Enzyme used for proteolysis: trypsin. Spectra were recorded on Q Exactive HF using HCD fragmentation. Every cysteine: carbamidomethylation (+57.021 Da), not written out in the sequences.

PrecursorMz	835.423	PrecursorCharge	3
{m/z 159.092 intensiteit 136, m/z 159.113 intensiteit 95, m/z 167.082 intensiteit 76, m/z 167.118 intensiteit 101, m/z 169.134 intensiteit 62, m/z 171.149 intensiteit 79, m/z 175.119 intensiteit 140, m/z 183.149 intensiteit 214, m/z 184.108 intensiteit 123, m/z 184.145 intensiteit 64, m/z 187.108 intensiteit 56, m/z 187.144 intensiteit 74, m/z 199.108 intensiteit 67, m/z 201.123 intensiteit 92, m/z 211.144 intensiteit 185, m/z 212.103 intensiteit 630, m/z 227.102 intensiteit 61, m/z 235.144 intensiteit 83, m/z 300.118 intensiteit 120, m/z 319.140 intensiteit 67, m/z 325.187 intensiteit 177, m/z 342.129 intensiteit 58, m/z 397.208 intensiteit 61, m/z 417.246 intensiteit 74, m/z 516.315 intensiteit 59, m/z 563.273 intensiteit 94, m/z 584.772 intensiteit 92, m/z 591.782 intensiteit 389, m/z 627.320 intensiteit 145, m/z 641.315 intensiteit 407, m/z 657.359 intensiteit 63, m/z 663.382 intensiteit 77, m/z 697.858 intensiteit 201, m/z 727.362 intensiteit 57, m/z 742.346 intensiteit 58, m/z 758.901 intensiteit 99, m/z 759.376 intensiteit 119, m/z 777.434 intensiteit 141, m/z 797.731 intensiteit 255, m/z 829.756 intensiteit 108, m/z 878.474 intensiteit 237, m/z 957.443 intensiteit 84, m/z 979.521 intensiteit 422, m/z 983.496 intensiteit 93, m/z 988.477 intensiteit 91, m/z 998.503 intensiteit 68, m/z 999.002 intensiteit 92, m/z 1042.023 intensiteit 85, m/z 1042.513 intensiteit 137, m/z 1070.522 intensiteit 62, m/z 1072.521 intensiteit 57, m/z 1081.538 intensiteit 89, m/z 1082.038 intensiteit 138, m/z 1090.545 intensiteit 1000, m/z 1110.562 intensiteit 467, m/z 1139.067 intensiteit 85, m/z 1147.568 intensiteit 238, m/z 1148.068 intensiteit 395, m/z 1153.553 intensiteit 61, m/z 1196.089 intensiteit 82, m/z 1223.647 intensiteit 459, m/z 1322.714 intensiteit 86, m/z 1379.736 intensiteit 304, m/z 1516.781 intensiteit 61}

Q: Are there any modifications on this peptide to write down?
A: No, nothing to report.

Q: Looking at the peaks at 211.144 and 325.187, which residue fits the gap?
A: The peaks are 114.043 apart, matching asparagine (N) with residue mass 114.043.

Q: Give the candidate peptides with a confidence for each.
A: IPNPSTNYTHGVLMTTNFVLER - very strong

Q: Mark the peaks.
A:
- 175.119: y1
- 183.149: a2
- 184.108: PN-CO internal
- 211.144: b2
- 212.103: PN internal
- 325.187: b3
- 417.246: y3
- 516.315: y4
- 563.273: b10 2+
- 591.782: b11 2+
- 641.315: b12 2+
- 663.382: y5
- 697.858: b13 2+
- 727.362: y19 3+
- 758.901: y13 2+
- 777.434: y6
- 797.731: y21 3+
- 829.756: parent-NH3 3+
- 878.474: y7
- 979.521: y8
- 988.477: b9
- 998.503: y17 2+
- 999.002: y17 2+ isotope
- 1042.023: y18 2+
- 1081.538: y19-H2O 2+
- 1082.038: y19-NH3 2+
- 1090.545: y19 2+
- 1110.562: y9
- 1147.568: y20 2+
- 1148.068: y20 2+ isotope
- 1196.089: y21 2+
- 1223.647: y10
- 1322.714: y11
- 1379.736: y12